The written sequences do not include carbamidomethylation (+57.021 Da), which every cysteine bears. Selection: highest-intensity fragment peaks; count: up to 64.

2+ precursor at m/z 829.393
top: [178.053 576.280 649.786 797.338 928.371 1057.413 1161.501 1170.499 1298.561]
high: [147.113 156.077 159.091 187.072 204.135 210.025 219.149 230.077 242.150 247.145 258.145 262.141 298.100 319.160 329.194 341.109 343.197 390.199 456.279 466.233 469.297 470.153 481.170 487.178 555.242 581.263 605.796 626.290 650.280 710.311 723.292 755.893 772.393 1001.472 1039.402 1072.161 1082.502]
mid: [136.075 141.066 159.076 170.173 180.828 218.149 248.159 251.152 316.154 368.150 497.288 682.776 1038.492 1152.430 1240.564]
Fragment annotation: 147.113 [y1], 159.091 [immonium W], 219.149 [a2], 247.145 [b2], 262.141 [y2], 316.154 [y3-17], 390.199 [y4], 469.297 [a4], 497.288 [b4], 576.280 [y5], 626.290 [b10-17^2], 649.786 [y11^2], 772.393 [y7], 1001.472 [y9], 1082.502 [b9], 1161.501 [y10], 1298.561 [y11]
Ranking: {"FVIHCNS[+27.9949]PVWGADK": "85%"}
Elemental formula: C75H108N20O21S
Share of listed intensity explained: 36%
Source protein: Core histone macro-H2A.1 (Macroh2a1, Q9QZQ8)
Residues: 269-282
Protein's organism: Mus musculus
Observed mass: 1656.771 Da
Order not shown by the fragments: F1-V2, N6-S7, P8-V9, G11-A12

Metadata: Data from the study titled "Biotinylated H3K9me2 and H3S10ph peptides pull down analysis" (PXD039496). The sample comes from Mus musculus. Recorded for this sample: strain: EGFP-SSC cell line; material: spermatogonial stem cell lysate; treatment: H3K9me2 peptide bait; time: 48 h differentiation co-culture; extract: biotin-streptavidin peptide pull-down, on-bead digest. The protein sample was treated with trypsin for digestion. Source instrument: Orbitrap Fusion Lumos. Peaks come from MaxQuant's processed lists, in which most multiply charged fragments are given as 1+.